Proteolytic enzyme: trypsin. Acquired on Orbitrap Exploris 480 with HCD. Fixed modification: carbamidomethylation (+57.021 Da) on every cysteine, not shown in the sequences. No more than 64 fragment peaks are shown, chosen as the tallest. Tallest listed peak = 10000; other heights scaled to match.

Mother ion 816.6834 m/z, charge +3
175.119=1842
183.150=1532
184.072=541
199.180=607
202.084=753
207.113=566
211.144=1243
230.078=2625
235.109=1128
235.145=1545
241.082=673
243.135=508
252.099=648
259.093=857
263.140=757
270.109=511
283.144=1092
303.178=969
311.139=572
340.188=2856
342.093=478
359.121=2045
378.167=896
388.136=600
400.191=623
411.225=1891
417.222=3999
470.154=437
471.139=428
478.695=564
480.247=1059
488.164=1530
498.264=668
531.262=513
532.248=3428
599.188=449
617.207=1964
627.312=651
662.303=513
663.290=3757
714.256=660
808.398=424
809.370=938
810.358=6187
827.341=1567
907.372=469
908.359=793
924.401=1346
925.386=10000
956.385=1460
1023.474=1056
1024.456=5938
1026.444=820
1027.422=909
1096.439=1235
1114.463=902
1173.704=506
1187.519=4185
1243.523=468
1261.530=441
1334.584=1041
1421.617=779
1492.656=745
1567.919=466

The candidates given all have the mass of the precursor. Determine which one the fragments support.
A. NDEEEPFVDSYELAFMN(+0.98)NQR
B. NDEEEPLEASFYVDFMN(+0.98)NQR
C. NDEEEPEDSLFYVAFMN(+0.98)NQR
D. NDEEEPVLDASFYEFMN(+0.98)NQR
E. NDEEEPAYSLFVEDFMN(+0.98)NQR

Candidate B: NDEEEPLEASFYVDFMN(+0.98)NQR.

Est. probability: 0.98
Marked peaks:
y1	175.119
internal PL-28	183.150
a2	202.084
internal SF-28	207.113
internal PL	211.144
b2	230.078
internal SF	235.109
internal YV-28	235.145
internal EE-18	241.082
internal LE	243.135
internal EE	259.093
internal YV	263.140
internal FY-28	283.144
y2	303.178
internal FY	311.139
internal EPL	340.188
b3-17	342.093
b3	359.121
internal YVD	378.167
internal EEE	388.136
y3-17	400.191
internal PLEA	411.225
y3	417.222
b4-18	470.154
b4-17	471.139
b4	488.164
y4	532.248
b5	617.207
y5	663.290
b6	714.256
y6	810.358
b7	827.341
y7-18	907.372
y7-17	908.359
y7	925.386
b8	956.385
y8	1024.456
b9	1027.422
b10-18	1096.439
b10	1114.463
y9	1187.519
b11-18	1243.523
b11	1261.530
y10	1334.584
y11	1421.617
y12	1492.656